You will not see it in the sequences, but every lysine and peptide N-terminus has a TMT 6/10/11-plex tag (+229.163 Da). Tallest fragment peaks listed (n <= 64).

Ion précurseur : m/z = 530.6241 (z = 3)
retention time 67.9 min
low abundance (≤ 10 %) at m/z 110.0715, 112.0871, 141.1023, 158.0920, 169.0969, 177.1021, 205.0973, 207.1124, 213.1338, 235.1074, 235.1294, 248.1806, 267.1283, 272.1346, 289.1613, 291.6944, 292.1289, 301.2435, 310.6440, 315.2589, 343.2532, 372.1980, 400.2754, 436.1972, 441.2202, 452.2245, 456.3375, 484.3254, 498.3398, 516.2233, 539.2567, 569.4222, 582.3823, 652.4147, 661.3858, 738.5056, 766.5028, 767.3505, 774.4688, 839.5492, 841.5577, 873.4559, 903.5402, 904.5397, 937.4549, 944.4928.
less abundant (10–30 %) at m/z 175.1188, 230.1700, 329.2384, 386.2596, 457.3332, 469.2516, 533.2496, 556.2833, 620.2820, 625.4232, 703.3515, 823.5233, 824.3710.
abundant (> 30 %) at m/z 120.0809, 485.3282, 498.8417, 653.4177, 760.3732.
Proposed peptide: VGVPALGFSPM(+15.99)NR - 99%
Modifications: oxidation on M11
Calculated mass: 1588.8598 Da
Bond coverage: 12 of 12
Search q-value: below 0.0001
Protein: N-acyl-aliphatic-L-amino acid amidohydrolase (ACY1, F6R8T8)
Location: 355-367
Measured neutral mass: 1588.850 Da
Explained peaks:
ion	m/z
immonium R-17	112.0871
immonium F	120.0809
internal PA-28	141.1023
y1-17	158.0920
internal PA	169.0969
y1	175.1188
internal GF-28	177.1021
internal GF	205.0973
internal FS-28	207.1124
cleaved tag	230.1700
internal FS	235.1074
y4-64^2	235.1294
y4^2	267.1283
y2-17	272.1346
y2	289.1613
internal GFS	292.1289
a1	301.2435
y5^2	310.6440
b1	329.2384
y3-64	372.1980
b2	386.2596
y3	436.1972
a3	457.3332
y4-64	469.2516
b3	485.3282
y4-17	516.2233
y4	533.2496
y5-64	556.2833
b4	582.3823
y5	620.2820
a5	625.4232
b5	653.4177
y6-64	703.3515
a6	738.5056
y7-64	760.3732
b6	766.5028
y6	767.3505
b7	823.5233
y7	824.3710
y8-64	873.4559
y8	937.4549
y9-64	944.4928

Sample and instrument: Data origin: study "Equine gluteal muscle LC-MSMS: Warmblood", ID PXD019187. Taxonomy: Equus caballus. Cleaved with trypsin. Acquisition instrument: Q Exactive HF.